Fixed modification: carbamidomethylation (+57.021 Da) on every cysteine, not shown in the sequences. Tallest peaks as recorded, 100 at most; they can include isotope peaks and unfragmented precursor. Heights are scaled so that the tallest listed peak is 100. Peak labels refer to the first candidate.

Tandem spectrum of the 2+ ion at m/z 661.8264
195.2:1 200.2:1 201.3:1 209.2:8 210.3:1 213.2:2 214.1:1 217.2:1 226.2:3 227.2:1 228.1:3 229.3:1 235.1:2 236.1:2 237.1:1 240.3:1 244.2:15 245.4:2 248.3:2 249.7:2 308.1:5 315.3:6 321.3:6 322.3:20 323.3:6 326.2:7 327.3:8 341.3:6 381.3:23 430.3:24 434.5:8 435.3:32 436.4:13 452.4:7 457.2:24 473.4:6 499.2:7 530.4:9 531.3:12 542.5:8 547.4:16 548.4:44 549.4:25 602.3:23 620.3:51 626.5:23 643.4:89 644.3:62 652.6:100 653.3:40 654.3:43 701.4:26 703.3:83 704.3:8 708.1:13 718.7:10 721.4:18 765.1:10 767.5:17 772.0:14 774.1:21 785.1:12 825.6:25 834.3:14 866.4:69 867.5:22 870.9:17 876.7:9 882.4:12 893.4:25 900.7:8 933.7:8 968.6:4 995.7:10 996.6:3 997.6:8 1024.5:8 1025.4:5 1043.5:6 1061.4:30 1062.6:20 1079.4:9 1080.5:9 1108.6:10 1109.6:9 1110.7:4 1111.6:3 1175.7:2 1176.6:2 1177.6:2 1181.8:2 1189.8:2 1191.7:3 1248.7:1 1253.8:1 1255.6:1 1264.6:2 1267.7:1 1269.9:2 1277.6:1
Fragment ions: y2+ +PK at 244.2, y3+ +W at 430.3, y4+ +T at 531.3, y5+ +A at 602.3, y6+ +T at 703.3, y7+ +Y at 866.4, y8+ +M at 997.6, y8++ at 499.2, b3+ +[Gln->pyro-Glu]-QTL at 326.2, b4+ +M at 457.2, b5+ +Y at 620.3, b6+ +T at 721.4, b8+ +AT at 893.4, b9+ +W at 1079.4, b10+ +P at 1176.6, y2-H2O+ at 226.2, b3-H2O+ at 308.1, b9-H2O+ at 1061.4, prec-H2O++ at 652.6, y7+ isotope at 867.5, b9-H2O+ isotope at 1062.6, b10+ isotope at 1177.6
Ranking: {"[Gln->pyro-Glu]-QTLMYTATWPK": "99%"}
Modified residues: cyclisation to pyroglutamate on the N-terminus
Formula: C62H91N13O17S
Precursor error: +0.4 ppm
Share of listed intensity explained: 40%
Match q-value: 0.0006
Observed mass: 1321.638 Da

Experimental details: Origin (species): Arabidopsis thaliana. Protease: trypsin. The data come from LTQ Orbitrap Velos. Low-resolution MS/MS; allow 0.5 m/z on fragment masses.